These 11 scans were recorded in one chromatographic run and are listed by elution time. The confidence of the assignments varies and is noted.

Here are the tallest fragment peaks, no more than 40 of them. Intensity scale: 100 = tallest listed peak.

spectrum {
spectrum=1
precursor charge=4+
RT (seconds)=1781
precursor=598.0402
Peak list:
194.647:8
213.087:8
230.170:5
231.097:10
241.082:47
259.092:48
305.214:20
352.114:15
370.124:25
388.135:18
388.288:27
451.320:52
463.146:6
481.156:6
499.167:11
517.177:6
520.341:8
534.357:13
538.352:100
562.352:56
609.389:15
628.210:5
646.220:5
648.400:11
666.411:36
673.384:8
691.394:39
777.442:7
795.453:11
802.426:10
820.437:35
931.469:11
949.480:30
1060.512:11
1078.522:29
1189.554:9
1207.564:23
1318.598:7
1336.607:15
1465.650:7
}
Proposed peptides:
#1 K(tmtpro)EEEEEEEEEEGASK(tmtpro) (good, 90%)
#2 (tmtpro)-KEEEEEEEEEEGASK(tmtpro) (speculative, 10%)
The fragments leave the site open.
Peak identities for the first candidate: y1 451.32 | y2 538.35 | y3 609.39 | y4 666.41 | y5 795.45 | b2 562.35 | b3 691.39 | b4 820.44 | b5 949.48 | b6 1078.52 | b7 1207.56 | b8 1336.61 | b9 1465.65 | y2-18 520.34 | y4-18 648.40 | y5-18 777.44 | b3-18 673.38 | b4-18 802.43 | b5-18 931.47 | b6-18 1060.51 | b7-18 1189.55 | b8-18 1318.60 | a2 534.36 | internal EE-28 231.10 | internal EE-18 241.08 | internal EE 259.09 | internal EEE-18 370.12 | internal EEE 388.14 | internal EEEE 517.18 | whole tag 305.21

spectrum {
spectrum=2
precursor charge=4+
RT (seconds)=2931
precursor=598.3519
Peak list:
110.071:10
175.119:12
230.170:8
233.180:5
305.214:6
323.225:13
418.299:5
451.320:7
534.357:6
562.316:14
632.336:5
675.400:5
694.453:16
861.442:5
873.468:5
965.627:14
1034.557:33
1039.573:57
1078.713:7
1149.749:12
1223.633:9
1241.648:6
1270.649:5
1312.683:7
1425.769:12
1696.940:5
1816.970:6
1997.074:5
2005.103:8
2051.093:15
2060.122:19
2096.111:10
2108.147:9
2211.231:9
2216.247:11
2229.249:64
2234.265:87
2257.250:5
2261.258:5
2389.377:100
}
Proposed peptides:
#1 (tmtpro)-IK(tmtpro)DIAW(ox)TEDSK(tmtpro)R (good, 90%)
Peak identities: y1 175.12 | y3 694.45 | y6 1039.57 | y7 1241.65 | y8 1312.68 | y9 1425.77 | b1 418.30 | b3 965.63 | b4 1078.71 | b5 1149.75 | b9 1696.94 | y7-18 1223.63 | whole tag 305.21

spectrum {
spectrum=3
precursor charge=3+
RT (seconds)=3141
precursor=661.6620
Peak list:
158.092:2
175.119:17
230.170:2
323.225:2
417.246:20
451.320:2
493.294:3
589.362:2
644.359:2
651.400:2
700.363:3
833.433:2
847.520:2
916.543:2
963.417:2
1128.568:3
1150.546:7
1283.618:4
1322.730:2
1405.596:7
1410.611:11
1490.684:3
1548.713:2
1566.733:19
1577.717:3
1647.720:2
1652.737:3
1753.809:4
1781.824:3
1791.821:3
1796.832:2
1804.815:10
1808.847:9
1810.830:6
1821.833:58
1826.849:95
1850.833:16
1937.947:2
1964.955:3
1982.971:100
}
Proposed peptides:
#1 (tmtpro)-TSPNEGLSGNPADLER + a sodium ion in place of a proton (+21.982 Da) (site open) (tentative, 40%)
Peak identities: y1 175.12 | y3 417.25 | y6 700.36 | y11 1128.57 | y14 1490.68 | y15 1577.72 | b2 493.29 | b10 1283.62 | b13 1566.73 | b15 1808.85 | y1-17 158.09 | b13-18 1548.71 | b15-17 1791.82 | prec 1982.97

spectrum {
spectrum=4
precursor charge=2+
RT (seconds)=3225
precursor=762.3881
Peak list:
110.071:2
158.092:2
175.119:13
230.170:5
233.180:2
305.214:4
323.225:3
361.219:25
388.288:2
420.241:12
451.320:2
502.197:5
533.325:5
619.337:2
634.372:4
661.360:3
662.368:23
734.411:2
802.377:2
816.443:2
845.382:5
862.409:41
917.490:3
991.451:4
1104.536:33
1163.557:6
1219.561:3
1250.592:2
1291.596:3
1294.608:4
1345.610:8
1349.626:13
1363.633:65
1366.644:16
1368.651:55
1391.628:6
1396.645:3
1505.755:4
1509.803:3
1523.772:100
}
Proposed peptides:
#1 (tmtpro)-DLEPGTMDSVR (firm, 99%)
Peak identities: y1 175.12 | y3 361.22 | y8 862.41 | y9 991.45 | y10 1104.54 | b1 420.24 | b2 533.33 | b3 662.37 | b5 816.44 | b6 917.49 | b8 1163.56 | b9 1250.59 | y1-17 158.09 | y8-17 845.38 | a3 634.37 | prec 1523.77 | internal PGTMD 502.20 | whole tag 305.21

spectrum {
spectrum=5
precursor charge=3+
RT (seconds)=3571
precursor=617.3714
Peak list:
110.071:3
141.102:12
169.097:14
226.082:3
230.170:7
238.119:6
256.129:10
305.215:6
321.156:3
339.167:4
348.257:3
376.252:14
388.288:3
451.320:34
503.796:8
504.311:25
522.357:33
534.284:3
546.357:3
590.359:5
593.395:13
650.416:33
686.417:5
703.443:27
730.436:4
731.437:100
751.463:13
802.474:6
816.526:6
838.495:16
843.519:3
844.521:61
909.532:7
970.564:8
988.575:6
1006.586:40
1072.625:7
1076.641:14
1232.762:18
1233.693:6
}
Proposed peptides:
#1 (tmtpro)-AQNIIPASTGAAK(tmtpro) (firm, 99%)
Peak identities: y1 451.32 | y2 522.36 | y3 593.40 | y4 650.42 | y5 751.46 | y6 838.50 | y7 909.53 | y8 1006.59 | y8^2 503.80 | y10 1232.76 | b1 376.25 | b2 504.31 | b4 731.44 | b5 844.52 | y8-18 988.58 | a1 348.26 | a3 590.36 | a4 703.44 | a5 816.53 | internal PA-28 141.10 | internal PA 169.10 | internal PAS-18 238.12 | internal PAS 256.13 | whole tag 305.22

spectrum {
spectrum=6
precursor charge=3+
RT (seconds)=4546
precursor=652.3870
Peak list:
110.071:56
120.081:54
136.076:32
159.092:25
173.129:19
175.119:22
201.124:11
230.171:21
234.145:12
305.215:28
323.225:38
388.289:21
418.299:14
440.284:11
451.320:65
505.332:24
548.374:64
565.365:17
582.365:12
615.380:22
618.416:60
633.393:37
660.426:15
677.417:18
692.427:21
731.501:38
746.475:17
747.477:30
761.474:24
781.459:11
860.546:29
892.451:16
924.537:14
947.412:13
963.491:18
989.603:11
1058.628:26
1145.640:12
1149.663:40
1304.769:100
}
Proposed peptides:
#1 (tmtpro)-QISILESVNTNK(tmtpro) isolated at M+1 (tentative, 60%)
Peak identities: y1 451.32 | y2 565.37 | b3 633.39 | b4 746.48 | b3-18 615.38 | whole tag 305.22 | b4 isotope 747.48

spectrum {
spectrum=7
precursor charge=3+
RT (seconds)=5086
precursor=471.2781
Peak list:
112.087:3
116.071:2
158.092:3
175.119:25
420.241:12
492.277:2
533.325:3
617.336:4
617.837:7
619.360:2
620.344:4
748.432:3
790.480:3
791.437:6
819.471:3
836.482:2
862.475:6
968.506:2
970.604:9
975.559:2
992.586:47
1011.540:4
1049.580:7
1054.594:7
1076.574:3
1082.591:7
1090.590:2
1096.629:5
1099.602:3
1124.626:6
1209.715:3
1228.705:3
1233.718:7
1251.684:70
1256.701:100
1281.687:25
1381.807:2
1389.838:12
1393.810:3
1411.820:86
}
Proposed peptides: no peptide assigned

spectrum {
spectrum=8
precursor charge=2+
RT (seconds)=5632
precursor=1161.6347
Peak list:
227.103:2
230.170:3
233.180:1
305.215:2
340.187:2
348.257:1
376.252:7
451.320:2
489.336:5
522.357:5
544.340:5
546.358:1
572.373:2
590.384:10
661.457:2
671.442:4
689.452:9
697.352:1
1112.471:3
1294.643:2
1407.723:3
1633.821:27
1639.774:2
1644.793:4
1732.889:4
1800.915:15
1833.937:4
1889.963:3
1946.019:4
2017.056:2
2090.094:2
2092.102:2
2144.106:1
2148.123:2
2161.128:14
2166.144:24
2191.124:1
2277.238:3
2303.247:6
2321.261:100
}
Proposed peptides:
#1 (tmtpro)-ALTVPELTQQMFDAK(tmtpro) with a sodium ion in place of a proton (+21.982 Da) (unlocalised) (good, 90%)
Peak identities: y1 451.32 | y2 522.36 | y8 1294.64 | y9 1407.72 | y11 1633.82 | y12 1732.89 | y13 1833.94 | b1 376.25 | b2 489.34 | b3 590.38 | b4 689.45 | b13 1800.92 | b3-18 572.37 | b4-18 671.44 | a1 348.26 | a4 661.46 | internal PEL 340.19 | internal PELTQQ 697.35 | whole tag 305.22

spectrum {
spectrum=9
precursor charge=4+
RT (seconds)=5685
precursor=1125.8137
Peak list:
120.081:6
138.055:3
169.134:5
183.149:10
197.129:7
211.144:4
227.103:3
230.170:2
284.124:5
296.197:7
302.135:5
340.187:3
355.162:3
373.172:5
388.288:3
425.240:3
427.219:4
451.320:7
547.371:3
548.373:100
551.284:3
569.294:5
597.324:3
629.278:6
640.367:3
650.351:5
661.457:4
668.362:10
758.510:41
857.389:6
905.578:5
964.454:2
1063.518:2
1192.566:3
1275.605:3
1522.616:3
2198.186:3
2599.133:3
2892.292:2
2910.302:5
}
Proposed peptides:
#1 ETAAPVVPELSSDIDSSNFDDIEDDK(tmtpro)GDVETFPIPK(tmtpro) (good, 90%)
Peak identities: y1 451.32 | y2 548.37 | y3 661.46 | y4 758.51 | y5 905.58 | y14 2198.19 | b3 302.14 | b4 373.17 | b6 569.29 | b7 668.36 | b3-18 284.12 | b4-18 355.16 | b6-18 551.28 | b7-18 650.35 | a7 640.37 | internal PV-28 169.13 | internal PI-28 183.15 | internal PV 197.13 | internal PI 211.14 | internal PE 227.10 | internal PVV 296.20 | internal PEL 340.19 | internal VVPE 425.24 | internal PELS 427.22 | internal PELSSD 629.28 | imm(F) 120.08

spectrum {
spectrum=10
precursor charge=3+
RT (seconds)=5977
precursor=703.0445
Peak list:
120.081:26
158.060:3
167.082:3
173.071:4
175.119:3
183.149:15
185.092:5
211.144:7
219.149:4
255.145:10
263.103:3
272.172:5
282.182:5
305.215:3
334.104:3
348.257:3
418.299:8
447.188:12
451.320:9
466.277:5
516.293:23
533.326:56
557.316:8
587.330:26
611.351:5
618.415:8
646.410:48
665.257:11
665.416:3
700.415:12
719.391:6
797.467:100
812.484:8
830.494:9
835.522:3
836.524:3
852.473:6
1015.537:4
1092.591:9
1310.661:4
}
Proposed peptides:
#1 (tmtpro)-IDIPSFDW(diox)PIAPFPR (good, 90%)
Peak identities: y1 175.12 | y2 272.17 | y4 516.29 | y5 587.33 | y6 700.42 | y7 797.47 | y8 1015.54 | b1 418.30 | b2 533.33 | b3 646.41 | b5 830.49 | b7 1092.59 | b8 1310.66 | y2-17 255.15 | b5-18 812.48 | a3 618.42 | internal PS-18 167.08 | internal IP-28 183.15 | internal PS 185.09 | internal IP 211.14 | internal FD 263.10 | internal PIA 282.18 | internal DW(diox) 334.10 | internal PSFD 447.19 | internal PSFDW(diox) 665.26 | imm(F) 120.08 | whole tag 305.22

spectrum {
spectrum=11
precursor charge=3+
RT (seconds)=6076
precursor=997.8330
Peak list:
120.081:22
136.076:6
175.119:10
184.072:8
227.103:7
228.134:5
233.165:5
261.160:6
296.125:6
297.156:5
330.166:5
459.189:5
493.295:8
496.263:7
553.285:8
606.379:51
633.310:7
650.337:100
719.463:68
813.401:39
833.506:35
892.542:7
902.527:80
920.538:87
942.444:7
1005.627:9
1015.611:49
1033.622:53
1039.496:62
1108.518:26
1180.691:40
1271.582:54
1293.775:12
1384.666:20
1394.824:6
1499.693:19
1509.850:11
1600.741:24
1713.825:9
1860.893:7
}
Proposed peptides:
#1 (tmtpro)-STLINSLFLTDLYS(ph)PEYPGPSHR (firm, 99%)
Peak identities: y1 175.12 | y4 496.26 | y5 553.29 | y6 650.34 | y7 813.40 | y8 942.44 | y9 1039.50 | b2 493.30 | b3 606.38 | b4 719.46 | b5 833.51 | b6 920.54 | b7 1033.62 | b8 1180.69 | b9 1293.78 | b10 1394.82 | b11 1509.85 | y6-17 633.31 | y10-98 1108.52 | y11-98 1271.58 | y12-98 1384.67 | y13-98 1499.69 | y14-98 1600.74 | y15-98 1713.83 | y16-98 1860.89 | b6-18 902.53 | b7-18 1015.61 | a6 892.54 | a7 1005.63 | internal PE 227.10 | internal IN 228.13 | internal LF-28 233.17 | internal LF 261.16 | internal LTD 330.17 | imm(F) 120.08 | imm(Y) 136.08

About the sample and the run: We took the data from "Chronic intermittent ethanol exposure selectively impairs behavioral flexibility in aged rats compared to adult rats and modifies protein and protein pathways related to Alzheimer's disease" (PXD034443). Source species: Rattus norvegicus. Conditions of this sample: material: hippocampus; time: young adult (8 weeks old at start); tmt mix: ethanol gavage and water gavage rats; fraction: 10. Digestion protease: trypsin. Note that the instrument was Q Exactive HF.